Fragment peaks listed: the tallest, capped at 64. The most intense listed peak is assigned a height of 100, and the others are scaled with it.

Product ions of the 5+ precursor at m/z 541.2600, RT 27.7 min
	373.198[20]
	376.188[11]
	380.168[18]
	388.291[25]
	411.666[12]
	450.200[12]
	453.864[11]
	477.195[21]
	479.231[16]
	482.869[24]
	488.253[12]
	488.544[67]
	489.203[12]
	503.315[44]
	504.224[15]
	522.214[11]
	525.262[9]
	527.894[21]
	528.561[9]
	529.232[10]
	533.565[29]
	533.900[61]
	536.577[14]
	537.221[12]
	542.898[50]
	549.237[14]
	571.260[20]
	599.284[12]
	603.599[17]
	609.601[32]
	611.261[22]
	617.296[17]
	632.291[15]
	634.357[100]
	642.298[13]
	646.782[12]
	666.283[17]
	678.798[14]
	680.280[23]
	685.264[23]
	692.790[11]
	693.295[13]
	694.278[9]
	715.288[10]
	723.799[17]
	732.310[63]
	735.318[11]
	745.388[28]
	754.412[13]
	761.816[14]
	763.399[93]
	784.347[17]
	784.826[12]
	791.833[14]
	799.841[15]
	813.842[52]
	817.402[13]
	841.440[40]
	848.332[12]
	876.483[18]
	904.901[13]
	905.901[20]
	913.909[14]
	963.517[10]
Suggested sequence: NQHVYHGGNFHGDYISLEMDKLK
P(correct): 99%
Modifications: none
Monoisotopic mass: 2701.2707 Da
Share of listed intensity explained: 53%
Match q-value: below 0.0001
Precursor neutral mass: 2701.264 Da
Peak assignments: 634.357 is y5, 763.399 is y6, 488.544 is b13^3+, 732.310 is b13^2+, 813.842 is b14^2+, 542.898 is b14^3+, 503.315 is y4, 609.601 is b16^3+, 745.388 is y6-H2O, 388.291 is y3, 373.198 is y6-H2O^2+, 380.168 is b3, 876.483 is y7, 723.799 is b13-NH3^2+, 666.283 is b12-NH3^2+, 479.231 is b4, 504.224 is b9^2+, 913.909 is b16^2+, 904.901 is b16-H2O^2+, 642.298 is b5, 488.253 is internal-MDKL, 450.200 is b12^3+, 489.203 is internal-LEMD, 963.517 is y8

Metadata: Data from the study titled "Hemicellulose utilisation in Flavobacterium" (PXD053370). In terms of species, the sample is from Flavobacterium sp. F52. Experimental condition: strain: DSM2064 (UW101); material: whole cells; medium: minimal A medium with glucose. Proteins were subjected to digestion with trypsin. Source instrument: Orbitrap Fusion.